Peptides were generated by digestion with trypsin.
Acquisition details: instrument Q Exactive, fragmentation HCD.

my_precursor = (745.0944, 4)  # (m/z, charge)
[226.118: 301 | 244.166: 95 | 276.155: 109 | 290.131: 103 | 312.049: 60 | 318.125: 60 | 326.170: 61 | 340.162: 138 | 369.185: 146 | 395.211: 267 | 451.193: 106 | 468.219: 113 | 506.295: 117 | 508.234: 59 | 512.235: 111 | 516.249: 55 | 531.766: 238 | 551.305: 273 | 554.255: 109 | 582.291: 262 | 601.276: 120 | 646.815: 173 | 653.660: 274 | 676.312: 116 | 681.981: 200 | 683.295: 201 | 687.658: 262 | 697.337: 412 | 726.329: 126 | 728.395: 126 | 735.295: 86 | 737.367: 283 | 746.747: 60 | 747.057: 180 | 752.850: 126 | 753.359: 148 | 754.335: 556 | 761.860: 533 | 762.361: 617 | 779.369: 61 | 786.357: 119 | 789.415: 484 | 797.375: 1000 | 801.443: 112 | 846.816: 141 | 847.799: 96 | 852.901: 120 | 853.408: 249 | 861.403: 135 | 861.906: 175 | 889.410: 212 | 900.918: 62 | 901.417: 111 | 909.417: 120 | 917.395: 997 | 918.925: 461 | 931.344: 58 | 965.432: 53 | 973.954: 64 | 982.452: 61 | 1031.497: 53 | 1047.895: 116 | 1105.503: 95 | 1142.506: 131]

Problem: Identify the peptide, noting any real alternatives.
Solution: MWVHEAYPQNQAETETPLDADYGRR, probability 0.99

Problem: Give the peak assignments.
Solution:
* 797.38 = y14(2+)
* 917.40 = b7
* 762.36 = y13(2+) iso1
* 754.34 = b6
* 761.86 = y13(2+)
* 697.34 = y12(2+)
* 226.12 = internal PQ
* 737.37 = y6
* 551.31 = y4
* 582.29 = y10(2+)
* 687.66 = y18(3+)
* 531.77 = y9(2+)
* 683.30 = b5
* 861.91 = y15(2+) iso1
* 646.82 = y11(2+)
* 369.19 = y6(2+)
* 340.16 = internal PQN
* 861.40 = y15(2+)
* 1142.51 = b9
* 752.85 = y13-18(2+)
* 909.42 = y16-18(2+)
* 852.90 = y15-17(2+)
* 468.22 = internal PQNQ
* 512.24 = internal PLDAD
* 554.26 = b4
* 276.16 = y4(2+)
* 290.13 = a2
* 973.95 = y17-17(2+)
* 982.45 = y17(2+)
* 326.17 = internal PLD
* 318.13 = b2
* 508.23 = y13(3+)